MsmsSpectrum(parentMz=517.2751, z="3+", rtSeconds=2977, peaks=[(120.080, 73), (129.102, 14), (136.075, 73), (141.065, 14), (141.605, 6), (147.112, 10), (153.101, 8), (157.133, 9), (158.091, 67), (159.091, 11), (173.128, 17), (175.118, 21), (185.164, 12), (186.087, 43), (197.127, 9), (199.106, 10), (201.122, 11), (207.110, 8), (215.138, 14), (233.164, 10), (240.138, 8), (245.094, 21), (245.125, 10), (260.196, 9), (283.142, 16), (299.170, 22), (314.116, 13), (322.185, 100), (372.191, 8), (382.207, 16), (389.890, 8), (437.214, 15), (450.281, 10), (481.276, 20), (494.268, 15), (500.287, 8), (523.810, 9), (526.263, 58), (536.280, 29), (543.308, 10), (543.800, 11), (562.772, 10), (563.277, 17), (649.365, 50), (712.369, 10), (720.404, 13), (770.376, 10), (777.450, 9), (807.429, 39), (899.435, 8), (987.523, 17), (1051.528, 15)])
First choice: NAITVPM[Oxidation]SALVDFR
Estimated confidence: very strong
Mods: oxidation on M7; Precursor mass error: +4.2 ppm; Bond coverage: 10 of 13; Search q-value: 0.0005; Source protein: Transcriptional activator plp-1 (plp-1, Q94230); Location: 201-214; Species: Caenorhabditis elegans; Measured neutral mass: 1548.803 Da
Peak labels: 120.080 immonium F, 158.091 a2, 173.128 int(TV-CO), 175.118 y1, 186.087 b2, 197.127 int(VP), 201.122 int(TV), 215.138 int(IT), 245.094 int(PM[Oxidation]), 299.170 b3, 322.185 y2, 382.207 b4-H2O, 437.214 y3, 481.276 b5-H2O, 494.268 y9-CH4SO^2+, 526.263 y9^2+, 536.280 y4, 649.365 y5, 720.404 y6, 807.429 y7, 987.523 y9-CH4SO, 1051.528 y9

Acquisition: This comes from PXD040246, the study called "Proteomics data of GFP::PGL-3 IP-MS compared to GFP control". Sample from Caenorhabditis elegans. Recorded for this sample: material: embryos; treatment: heat stress (26 °C); extract: GFP-Trap immunoprecipitation. Peptides were produced with trypsin as the protease. These are HCD spectra acquired on Orbitrap Exploris 480.